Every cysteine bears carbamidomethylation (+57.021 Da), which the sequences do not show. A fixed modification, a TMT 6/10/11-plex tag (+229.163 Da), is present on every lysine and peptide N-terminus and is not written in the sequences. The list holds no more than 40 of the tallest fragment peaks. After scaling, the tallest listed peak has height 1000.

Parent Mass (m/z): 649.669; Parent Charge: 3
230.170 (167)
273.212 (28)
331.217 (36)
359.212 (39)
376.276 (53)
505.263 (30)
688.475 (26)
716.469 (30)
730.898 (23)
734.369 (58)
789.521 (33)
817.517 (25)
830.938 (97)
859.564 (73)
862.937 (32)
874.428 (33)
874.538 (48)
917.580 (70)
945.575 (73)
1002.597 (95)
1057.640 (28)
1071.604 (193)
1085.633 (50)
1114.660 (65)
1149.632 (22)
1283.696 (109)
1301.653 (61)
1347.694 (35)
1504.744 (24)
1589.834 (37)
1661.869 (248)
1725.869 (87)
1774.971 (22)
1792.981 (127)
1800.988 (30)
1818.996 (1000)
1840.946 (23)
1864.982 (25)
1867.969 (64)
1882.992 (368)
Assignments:
intact tag 230.170
a1 331.217
b1 359.212
y1 376.276
a2 688.475
b2 716.469
y4-CH4SO 734.369
a3 789.521
b3 817.517
b4 874.538
a5 917.580
b5 945.575
b6 1002.597
b7-CH4SO 1085.633
b7 1149.632
b9-CH4SO 1347.694
Matches:
1. EKTGAGM[Oxidation]M[Oxidation]DCK | 0.90
Elemental formula: C71[13C]12H142N17[15N]3O26S3 | Monoisotopic mass: 1945.9880 Da | Share of listed intensity explained: 23% | Bonds covered: 8 of 10 | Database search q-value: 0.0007 | Order not shown by the fragments: M8-C10

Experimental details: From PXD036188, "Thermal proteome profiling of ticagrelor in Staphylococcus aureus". Sample species: Staphylococcus aureus. Sample conditions: tmt mix: ticagrelor doses and temperatures (2D thermal proteome profiling). Protease: trypsin. Data were collected on Q Exactive.